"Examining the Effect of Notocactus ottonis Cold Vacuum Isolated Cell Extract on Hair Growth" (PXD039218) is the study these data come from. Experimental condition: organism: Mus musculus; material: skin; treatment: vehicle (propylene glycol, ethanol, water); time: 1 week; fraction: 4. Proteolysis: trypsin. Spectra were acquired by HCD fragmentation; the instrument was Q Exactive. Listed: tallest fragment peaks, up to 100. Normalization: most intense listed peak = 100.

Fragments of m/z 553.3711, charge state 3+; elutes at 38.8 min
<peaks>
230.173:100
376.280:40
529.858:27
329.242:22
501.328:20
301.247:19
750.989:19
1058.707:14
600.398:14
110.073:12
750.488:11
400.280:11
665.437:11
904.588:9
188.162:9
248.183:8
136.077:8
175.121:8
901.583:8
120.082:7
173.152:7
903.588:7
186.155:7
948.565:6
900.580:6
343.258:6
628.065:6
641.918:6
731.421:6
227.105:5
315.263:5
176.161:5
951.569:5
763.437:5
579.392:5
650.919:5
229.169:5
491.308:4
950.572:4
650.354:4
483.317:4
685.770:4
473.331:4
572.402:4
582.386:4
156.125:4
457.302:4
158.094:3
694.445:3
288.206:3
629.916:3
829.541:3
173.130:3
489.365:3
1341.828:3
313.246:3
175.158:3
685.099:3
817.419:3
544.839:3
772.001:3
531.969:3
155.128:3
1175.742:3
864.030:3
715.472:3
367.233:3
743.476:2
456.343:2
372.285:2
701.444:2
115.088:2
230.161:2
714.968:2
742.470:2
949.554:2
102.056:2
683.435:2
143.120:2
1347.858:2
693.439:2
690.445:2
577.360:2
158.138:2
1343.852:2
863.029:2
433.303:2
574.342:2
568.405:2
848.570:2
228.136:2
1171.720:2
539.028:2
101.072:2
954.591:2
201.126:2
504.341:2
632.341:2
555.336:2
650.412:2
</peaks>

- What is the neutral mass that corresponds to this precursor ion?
  First m/z − 1.00728, then × 3: 1657.091 Da.

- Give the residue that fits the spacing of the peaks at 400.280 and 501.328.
  The gap equals 101.048 and corresponds to threonine (T), which has a residue mass of 101.048.

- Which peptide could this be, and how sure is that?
  1. [+229.1629]-VATVPIK[+229.1629]DK[+229.1629], probability 99%

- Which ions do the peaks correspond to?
  230.173: intact tag; 301.247: a1; 329.242: b1; 372.285: a2; 376.280: y1; 400.280: b2; 473.331: a3; 483.317: b3-18; 491.308: y2; 501.328: b3; 529.858: y5^2; 568.405: int. PIK[+229.1629]; 572.402: a4; 579.392: y6^2; 582.386: b4-18; 600.398: b4; 629.916: y7^2; 641.918: b8^2; 665.437: y8^2; 683.435: int. PIK[+229.1629]D; 848.570: y3; 1058.707: y5

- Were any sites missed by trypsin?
  Missed after K7; count 1.

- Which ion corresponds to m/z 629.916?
  m/z 629.916 is due to y7^2, that is, the last 7 residues (TVPIKDK), charge 2+.

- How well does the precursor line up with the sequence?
  The calculated m/z comes out at 553.3655, for an error of +10.1 ppm.

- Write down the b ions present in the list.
  b1, b2, b3, b4 and b8.